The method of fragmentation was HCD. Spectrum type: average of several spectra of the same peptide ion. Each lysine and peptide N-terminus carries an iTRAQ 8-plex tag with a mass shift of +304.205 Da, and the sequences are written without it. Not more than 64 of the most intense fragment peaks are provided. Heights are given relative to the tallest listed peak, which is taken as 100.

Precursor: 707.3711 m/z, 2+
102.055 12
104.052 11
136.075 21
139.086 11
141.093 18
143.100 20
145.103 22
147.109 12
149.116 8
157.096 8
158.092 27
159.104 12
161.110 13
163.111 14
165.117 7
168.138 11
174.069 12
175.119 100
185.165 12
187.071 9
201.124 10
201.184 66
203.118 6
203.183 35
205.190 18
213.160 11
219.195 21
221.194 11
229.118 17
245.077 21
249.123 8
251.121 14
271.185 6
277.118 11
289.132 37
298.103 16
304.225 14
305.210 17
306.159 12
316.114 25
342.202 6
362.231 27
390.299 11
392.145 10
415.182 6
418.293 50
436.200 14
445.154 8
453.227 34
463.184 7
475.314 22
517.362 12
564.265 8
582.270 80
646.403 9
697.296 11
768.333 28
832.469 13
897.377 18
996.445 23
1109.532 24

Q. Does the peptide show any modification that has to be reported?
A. No modification to report.

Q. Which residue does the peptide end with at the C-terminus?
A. Arginine (R).

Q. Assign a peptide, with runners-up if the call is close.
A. IVEADEFMR
Match probability: 99%

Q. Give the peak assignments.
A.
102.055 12 E immonium
104.052 11 M immonium
136.075 21 ?
139.086 11 ?
141.093 18 ?
143.100 20 ?
145.103 22 ?
147.109 12 ?
149.116 8 ?
157.096 8 ?
158.092 27 y1-NH3
159.104 12 ?
161.110 13 ?
163.111 14 ?
165.117 7 ?
168.138 11 ?
174.069 12 ?
175.119 100 y1
185.165 12 ?
187.071 9 internal-AD
201.124 10 internal-VE-CO
201.184 66 ?
203.118 6 ?
203.183 35 ?
205.190 18 ?
213.160 11 ?
219.195 21 ?
221.194 11 ?
229.118 17 internal-VE
245.077 21 internal-DE
249.123 8 internal-EF-CO
251.121 14 ?
271.185 6 ?
277.118 11 internal-EF
289.132 37 y2-NH3
298.103 16 internal-EAD-H2O
304.225 14 ?
305.210 17 intact tag
306.159 12 y2
316.114 25 internal-EAD
342.202 6 ?
362.231 27 ?
390.299 11 a1
392.145 10 internal-DEF
415.182 6 internal-VEAD
418.293 50 b1
436.200 14 y3-NH3
445.154 8 internal-EADE
453.227 34 y3
463.184 7 internal-ADEF
475.314 22 ?
517.362 12 b2
564.265 8 y4-H2O
582.270 80 y4
646.403 9 b3
697.296 11 y5
768.333 28 y6
832.469 13 b5
897.377 18 y7
996.445 23 y8
1109.532 24 ?

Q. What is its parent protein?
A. Glycerate dehydrogenase HPR, peroxisomal (HPR, Q9C9W5), residues 138 to 146.